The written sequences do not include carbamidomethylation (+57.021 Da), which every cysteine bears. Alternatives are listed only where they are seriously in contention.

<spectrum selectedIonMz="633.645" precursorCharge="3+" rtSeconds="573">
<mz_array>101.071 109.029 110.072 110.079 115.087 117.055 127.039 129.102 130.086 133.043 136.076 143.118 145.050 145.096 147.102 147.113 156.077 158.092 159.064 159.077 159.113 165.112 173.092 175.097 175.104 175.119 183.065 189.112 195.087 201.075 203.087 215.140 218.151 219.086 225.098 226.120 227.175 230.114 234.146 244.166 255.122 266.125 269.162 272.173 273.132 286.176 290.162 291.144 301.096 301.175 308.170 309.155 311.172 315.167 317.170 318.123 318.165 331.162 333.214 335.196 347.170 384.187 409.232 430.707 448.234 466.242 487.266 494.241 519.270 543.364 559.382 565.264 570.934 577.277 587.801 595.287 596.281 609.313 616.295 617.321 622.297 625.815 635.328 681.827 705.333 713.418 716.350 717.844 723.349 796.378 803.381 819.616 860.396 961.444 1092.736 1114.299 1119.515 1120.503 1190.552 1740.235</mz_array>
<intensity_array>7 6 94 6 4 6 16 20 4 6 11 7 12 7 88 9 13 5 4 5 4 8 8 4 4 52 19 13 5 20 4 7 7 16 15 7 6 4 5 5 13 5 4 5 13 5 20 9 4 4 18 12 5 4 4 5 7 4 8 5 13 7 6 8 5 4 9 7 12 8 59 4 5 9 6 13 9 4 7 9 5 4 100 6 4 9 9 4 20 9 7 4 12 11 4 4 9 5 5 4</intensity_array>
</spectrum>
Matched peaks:
175.119,y(1) +R
494.241,y(4) +STM
595.287,y(5) +T
723.349,y(6) +Q
860.396,y(7) +H
430.707,y(7)^2
961.444,y(8) +T
1119.515,y(10) +SA
1190.552,y(11) +A
681.827,y(13)^2 +TA
796.378,y(16)^2 +SAA
308.170,b(3) +GLH
466.242,b(5) +SA
158.092,y(1)-NH3
577.277,y(5)-H2O
705.333,y(6)-H2O
622.297,y(12)-H2O^2
290.162,b(3)-H2O
448.234,b(5)-H2O
519.270,b(6)-H2O
143.118,a(2)
230.114,int SAA
315.167,int AATA
331.162,int SAAT
101.071,imm(Q)
110.072,imm(H)
Peptide: GLHSAATAASATHQTSTMR (confidence 99%)
Mods: none; Elemental formula: C76H127N27O28S; Monoisotopic mass: 1897.9065 Da; Bond coverage: 11 of 18; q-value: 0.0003; Protein: Uncharacterized protein (CHLRE_01g049300v5, A0A2K3E7X6); Species: Chlamydomonas reinhardtii; Observed mass: 1897.913 Da; Residues whose order the peaks leave open: G1-H3, S4-A5, T7-A8, S10-A11, S16-M18

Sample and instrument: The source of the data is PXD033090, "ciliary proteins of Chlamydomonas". organism=Chlamydomonas reinhardtii. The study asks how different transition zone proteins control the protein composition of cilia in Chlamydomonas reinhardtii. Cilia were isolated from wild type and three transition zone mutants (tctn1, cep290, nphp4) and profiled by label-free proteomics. Experimental condition: strain: 21gr (CC-1690, mt+); genotype: wild type; material: cilia. Protease: trypsin. Fragmentation: HCD; instrument: Q Exactive HF.